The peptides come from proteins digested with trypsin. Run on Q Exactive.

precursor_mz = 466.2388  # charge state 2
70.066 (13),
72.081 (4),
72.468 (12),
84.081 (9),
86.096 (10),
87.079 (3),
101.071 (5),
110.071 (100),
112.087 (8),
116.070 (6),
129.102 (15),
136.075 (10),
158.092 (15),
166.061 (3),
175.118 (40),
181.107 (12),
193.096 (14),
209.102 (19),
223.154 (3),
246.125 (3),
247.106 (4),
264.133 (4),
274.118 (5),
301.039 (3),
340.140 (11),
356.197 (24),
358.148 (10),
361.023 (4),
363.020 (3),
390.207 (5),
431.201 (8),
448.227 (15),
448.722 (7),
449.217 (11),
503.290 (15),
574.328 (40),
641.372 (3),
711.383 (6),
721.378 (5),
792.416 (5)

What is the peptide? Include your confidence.
1. GYHALQSR	99%

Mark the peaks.
86.096 -> imm. L/I, 101.071 -> imm. Q, 110.071 -> imm. H, 112.087 -> imm. R-NH3, 136.075 -> imm. Y, 158.092 -> y1-NH3, 175.118 -> y1, 181.107 -> int. HA-CO, 193.096 -> a2, 209.102 -> int. HA, 340.140 -> b3-H2O, 356.197 -> y6++, 358.148 -> b3, 390.207 -> y3, 503.290 -> y4, 574.328 -> y5, 711.383 -> y6